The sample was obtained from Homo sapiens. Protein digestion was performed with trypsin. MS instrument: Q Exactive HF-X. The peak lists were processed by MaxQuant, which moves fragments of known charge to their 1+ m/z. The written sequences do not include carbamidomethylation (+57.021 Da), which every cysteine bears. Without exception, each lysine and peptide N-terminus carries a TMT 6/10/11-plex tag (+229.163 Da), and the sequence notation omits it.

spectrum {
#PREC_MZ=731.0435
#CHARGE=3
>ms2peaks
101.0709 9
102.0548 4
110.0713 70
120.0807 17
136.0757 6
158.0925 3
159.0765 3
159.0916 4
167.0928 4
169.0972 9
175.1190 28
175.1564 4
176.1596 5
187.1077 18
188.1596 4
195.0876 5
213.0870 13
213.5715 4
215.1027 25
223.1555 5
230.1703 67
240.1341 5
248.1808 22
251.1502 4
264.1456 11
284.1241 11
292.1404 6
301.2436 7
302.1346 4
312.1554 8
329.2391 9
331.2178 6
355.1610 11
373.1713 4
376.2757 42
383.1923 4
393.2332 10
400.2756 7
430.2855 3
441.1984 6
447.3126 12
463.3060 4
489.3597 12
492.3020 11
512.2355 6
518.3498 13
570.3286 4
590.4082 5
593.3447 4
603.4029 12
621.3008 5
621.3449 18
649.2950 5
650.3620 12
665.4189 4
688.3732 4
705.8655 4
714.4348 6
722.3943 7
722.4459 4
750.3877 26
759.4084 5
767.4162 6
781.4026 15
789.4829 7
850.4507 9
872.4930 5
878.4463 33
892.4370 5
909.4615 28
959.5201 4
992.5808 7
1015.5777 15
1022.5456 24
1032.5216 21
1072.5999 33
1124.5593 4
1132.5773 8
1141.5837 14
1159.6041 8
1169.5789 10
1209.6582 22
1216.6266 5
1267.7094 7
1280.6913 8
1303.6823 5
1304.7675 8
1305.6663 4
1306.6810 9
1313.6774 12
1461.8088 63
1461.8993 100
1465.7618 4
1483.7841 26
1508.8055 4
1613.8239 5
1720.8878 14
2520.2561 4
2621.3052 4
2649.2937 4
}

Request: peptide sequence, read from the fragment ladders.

Taking the precursor at m/z 731.0435 with its charge of 3+, we get a neutral mass of 2190.109 Da.

y ions read from the C-terminal end; the starting point is water plus a proton (19.018):
y1 175.1190: +156.1012 = R
y(n) 593.3447: +418.2257 = an open gap
y(n) 650.3620: +57.0173 = G
y(n) 781.4026: +131.0406 = M
y(n) 909.4615: +128.0589 = Q
y(n) 1022.5456: +113.0841 = L/I
y(n) 1159.6041: +137.0585 = H
y(n) 1216.6266: +57.0225 = G
y(n) 1313.6774: +97.0508 = P
Remaining mass between the last y ion and MH+: 877.44 = an open gap

With a proton (1.007) as the starting point, the b ladder from the N-terminus reads:
b1 393.2332: +392.2259 = Y with the terminal +229.16
b2 492.3020: +99.0688 = V
b3 621.3449: +129.0429 = E
b4 750.3877: +129.0428 = E
b5 878.4463: +128.0586 = Q
b7 1032.5216: +154.0753 = a gap, perhaps G + P
b8 1169.5789: +137.0573 = H

Combined: YVEEQPGHLQMG<gap 418.2257>R. These steps give only the mass of each gap. Mass does not tell L from I, so L stands for either.

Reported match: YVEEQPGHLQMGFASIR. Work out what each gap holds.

418.2257 = FASI (calculated 418.222)
The whole peptide comes to 2190.109 Da, against 2190.109 measured.

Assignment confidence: confident, 99%
Identified fragments:
101.0709 → Imm-Q
102.0548 → Imm-E
110.0713 → Imm-H
120.0807 → Imm-F
136.0757 → Imm-Y
158.0925 → y1-NH3
175.1190 → y1
230.1703 → cleaved tag
292.1404 → int. PGH
355.1610 → int. EQP
393.2332 → b1
492.3020 → b2
593.3447 → y5
621.3449 → b3
650.3620 → y6
705.8655 → b10^2+
722.3943 → a4
750.3877 → b4
781.4026 → y7
850.4507 → a5
878.4463 → b5
892.4370 → y8-NH3
909.4615 → y8
1022.5456 → y9
1032.5216 → b7
1141.5837 → y10-H2O
1159.6041 → y10
1169.5789 → b8
1216.6266 → y11
1313.6774 → y12